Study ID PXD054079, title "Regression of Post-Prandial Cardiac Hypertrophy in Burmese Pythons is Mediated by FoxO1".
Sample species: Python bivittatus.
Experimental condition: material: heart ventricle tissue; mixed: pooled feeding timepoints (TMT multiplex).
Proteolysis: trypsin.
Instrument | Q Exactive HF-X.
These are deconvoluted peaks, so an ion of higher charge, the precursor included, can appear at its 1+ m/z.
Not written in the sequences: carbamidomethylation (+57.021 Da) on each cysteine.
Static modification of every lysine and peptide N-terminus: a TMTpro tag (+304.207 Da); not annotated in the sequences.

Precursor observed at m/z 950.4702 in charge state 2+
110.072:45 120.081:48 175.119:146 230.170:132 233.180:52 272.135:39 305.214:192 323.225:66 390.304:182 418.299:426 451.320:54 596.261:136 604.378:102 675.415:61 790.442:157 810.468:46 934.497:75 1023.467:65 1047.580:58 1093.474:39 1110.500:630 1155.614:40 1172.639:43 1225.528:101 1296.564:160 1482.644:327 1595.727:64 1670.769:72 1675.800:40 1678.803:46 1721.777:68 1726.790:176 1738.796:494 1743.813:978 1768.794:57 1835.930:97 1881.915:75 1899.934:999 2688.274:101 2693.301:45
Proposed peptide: LWADSGLQECFNR (0.99)
Elemental formula: C77[13C]7H127N21[15N]2O25S
Calculated mass: 1898.9270 Da
Mass error: -0.6 ppm
Share of listed intensity explained: 59%
Bonds covered: 9 of 12
Protein: Guanine nucleotide-binding protein G(O) subunit alpha (LOC103067856, A0A9F3QRY3)
Residues: 26-38
Organism: Python bivittatus
Residues whose order the peaks leave open: Q8-E9, C10-N12
Identified fragments: 120.08 (Imm-F) | 175.12 (y1) | 272.14 (y2-NH3) | 305.21 (tag ion) | 390.30 (a1) | 418.30 (b1) | 596.26 (y4) | 604.38 (b2) | 675.42 (b3) | 790.44 (b4) | 934.50 (b6) | 1023.47 (y8) | 1047.58 (b7) | 1093.47 (y9-NH3) | 1110.50 (y9) | 1225.53 (y10) | 1296.56 (y11) | 1482.64 (y12) | 1899.93 (precursor)